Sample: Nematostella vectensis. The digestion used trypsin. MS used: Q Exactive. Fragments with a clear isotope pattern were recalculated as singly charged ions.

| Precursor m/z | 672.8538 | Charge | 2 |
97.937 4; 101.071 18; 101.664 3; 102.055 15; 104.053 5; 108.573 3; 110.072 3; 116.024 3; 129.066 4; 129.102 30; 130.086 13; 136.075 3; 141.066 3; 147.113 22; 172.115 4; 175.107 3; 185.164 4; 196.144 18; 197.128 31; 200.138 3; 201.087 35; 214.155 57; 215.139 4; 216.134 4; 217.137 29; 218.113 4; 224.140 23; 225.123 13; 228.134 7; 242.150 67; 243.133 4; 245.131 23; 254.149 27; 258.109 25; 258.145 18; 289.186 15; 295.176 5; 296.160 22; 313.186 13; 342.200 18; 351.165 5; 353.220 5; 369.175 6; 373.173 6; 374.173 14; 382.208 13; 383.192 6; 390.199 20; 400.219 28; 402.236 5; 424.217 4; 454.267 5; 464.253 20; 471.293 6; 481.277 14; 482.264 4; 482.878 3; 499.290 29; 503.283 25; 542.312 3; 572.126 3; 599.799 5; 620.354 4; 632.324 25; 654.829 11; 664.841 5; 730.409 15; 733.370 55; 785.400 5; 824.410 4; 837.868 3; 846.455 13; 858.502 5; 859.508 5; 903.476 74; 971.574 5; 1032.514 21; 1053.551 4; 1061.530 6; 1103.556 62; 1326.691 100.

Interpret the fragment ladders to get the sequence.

The precursor at m/z 672.8538 with charge 2+ has a neutral mass of 1343.693 Da.

y ions, from the C-terminus, starting at water plus a proton (19.018):
y1 147.113: +128.095 = K
y3 390.199: +243.086 = possibly D + Q, or E + N, or G + W (order not shown)
y4 503.283: +113.084 = L/I
y5 632.324: +129.041 = E
y6 733.370: +101.046 = T
y7 846.455: +113.085 = L/I
y8 903.476: +57.021 = G
y9 1032.514: +129.038 = E
y10 1103.556: +71.042 = A
Last y ion to MH+: 241.14 = possibly L/I + Q (order not shown)

Here is the b series, read from the N-terminus and starting from a proton (1.007):
b2 242.150: +241.143 = possibly L/I + Q (order not shown)
b3 313.186: +71.036 = A

Combined: <241.143>AEGLTEL<243.086>K. These steps give only the mass of each gap. Read L as L or I.

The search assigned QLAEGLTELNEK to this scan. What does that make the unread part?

241.143: QL, 241.143 by calculation
243.086: NE, 243.086 by calculation
Its calculated mass is 1343.693 Da, and the precursor gives 1343.693.

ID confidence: high, 99%
Fragment ions: y1 at 147.113 | y3 at 390.199 | y4 at 503.283 | y5 at 632.324 | y6 at 733.370 | y7 at 846.455 | y8 at 903.476 | y9 at 1032.514 | y10 at 1103.556 | b2 at 242.150 | b3 at 313.186 | y1-H2O at 129.102 | y1-NH3 at 130.086 | y2-H2O at 258.145 | y3-NH3 at 373.173 | b2-H2O at 224.140 | b2-NH3 at 225.123 | b3-H2O at 295.176 | b3-NH3 at 296.160 | b4-H2O at 424.217 | b8-H2O at 824.410 | a1 at 101.071 | a2 at 214.155 | internal LT-H2O at 197.128 | internal LN-CO at 200.138 | internal AE at 201.087 | internal LT at 215.139 | internal LN at 228.134 | internal EL at 243.133 | internal AEG at 258.109 | imm E at 102.055